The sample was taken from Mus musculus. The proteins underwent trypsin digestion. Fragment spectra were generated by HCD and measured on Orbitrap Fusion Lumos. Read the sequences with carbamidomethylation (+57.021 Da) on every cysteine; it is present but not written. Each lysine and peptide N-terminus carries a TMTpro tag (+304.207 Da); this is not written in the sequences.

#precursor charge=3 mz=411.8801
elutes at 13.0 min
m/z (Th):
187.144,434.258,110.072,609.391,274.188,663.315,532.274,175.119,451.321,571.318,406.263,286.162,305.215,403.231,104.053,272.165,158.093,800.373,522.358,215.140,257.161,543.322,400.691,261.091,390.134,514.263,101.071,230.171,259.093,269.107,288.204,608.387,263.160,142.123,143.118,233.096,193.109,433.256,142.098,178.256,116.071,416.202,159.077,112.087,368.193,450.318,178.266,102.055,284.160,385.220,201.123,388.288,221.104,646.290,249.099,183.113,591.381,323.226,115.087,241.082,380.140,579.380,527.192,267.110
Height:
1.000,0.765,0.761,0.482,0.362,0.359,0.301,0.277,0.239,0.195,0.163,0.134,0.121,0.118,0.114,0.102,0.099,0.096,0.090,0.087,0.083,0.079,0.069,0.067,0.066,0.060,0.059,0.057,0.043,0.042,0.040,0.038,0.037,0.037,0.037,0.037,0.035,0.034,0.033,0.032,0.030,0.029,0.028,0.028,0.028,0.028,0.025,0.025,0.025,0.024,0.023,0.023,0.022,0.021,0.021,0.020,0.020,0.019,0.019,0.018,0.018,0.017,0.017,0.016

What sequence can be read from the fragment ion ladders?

The precursor at m/z 411.8801, charge 3+, has a neutral mass of 1232.618 Da.

From a start of water plus a proton (19.018), the y ions read from the C-terminal end:
y1 175.119: +156.101 = R
y2 274.188: +99.069 = V
y3 403.231: +129.043 = E
y4 532.274: +129.043 = E
y5 663.315: +131.041 = M
y6 800.373: +137.058 = H
Gap between the last y ion and the whole peptide (MH+): 433.25 = E with the terminal +304.21

For the b series, read from the N-terminus and start from a proton (1.007):
b1 434.258: +433.251 = E with the terminal +304.21
b2 571.318: +137.060 = H

Spectrum assigned to EHMEEVR (calc. 1232.614 Da).

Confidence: near certain
Assigned peaks: 175.119 (y1) | 274.188 (y2) | 403.231 (y3) | 532.274 (y4) | 663.315 (y5) | 800.373 (y6) | 400.691 (y6^2+) | 434.258 (b1) | 571.318 (b2) | 286.162 (b2^2+) | 416.202 (b4^2+) | 158.093 (y1-NH3) | 257.161 (y2-NH3) | 385.220 (y3-H2O) | 514.263 (y4-H2O) | 646.290 (y5-NH3) | 406.263 (a1) | 543.322 (a2) | 233.096 (internal ME-CO) | 241.082 (internal EE-H2O) | 259.093 (internal EE) | 261.091 (internal ME) | 269.107 (internal HM) | 390.134 (internal MEE) | 527.192 (internal HMEE) | 102.055 (Imm-E) | 104.053 (Imm-M) | 110.072 (Imm-H) | 112.087 (Imm-R-NH3) | 305.215 (intact tag)